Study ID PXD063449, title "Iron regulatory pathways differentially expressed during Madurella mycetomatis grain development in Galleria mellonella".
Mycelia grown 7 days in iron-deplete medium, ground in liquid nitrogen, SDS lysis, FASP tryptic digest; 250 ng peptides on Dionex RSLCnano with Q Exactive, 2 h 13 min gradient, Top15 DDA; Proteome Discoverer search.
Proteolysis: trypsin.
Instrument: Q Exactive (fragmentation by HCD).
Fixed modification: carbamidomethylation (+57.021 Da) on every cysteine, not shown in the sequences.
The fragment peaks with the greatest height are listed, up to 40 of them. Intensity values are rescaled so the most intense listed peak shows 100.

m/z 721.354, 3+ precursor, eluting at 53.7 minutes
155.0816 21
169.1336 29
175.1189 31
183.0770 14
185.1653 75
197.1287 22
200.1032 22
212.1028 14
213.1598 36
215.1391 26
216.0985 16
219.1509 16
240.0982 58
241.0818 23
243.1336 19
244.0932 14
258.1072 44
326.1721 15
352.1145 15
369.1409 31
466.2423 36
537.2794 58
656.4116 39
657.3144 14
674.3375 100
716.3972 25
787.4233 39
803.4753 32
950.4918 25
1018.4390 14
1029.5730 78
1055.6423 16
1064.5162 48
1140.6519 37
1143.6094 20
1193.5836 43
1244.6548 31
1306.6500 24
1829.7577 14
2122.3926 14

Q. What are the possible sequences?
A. LVEQEQELENYIHAGAYR
Conf.: 0.99

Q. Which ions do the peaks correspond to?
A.
mz,ion
175.12,y1
185.17,a2
200.10,internal AGA
213.16,b2
215.14,internal EL-CO
216.10,internal EN-CO
240.10,internal EQ-H2O
243.13,internal EL
244.09,internal EN
258.11,internal EQ
466.24,y4
537.28,y5
657.31,y6-NH3
674.34,y6
787.42,y7
950.49,y8
1193.58,y10
1306.65,y11

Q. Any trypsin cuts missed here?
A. Zero.

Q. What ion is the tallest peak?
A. m/z 674.3375 is labelled y6, which refers to the last 6 residues (HAGAYR), charge 1+.

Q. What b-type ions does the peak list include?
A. b2.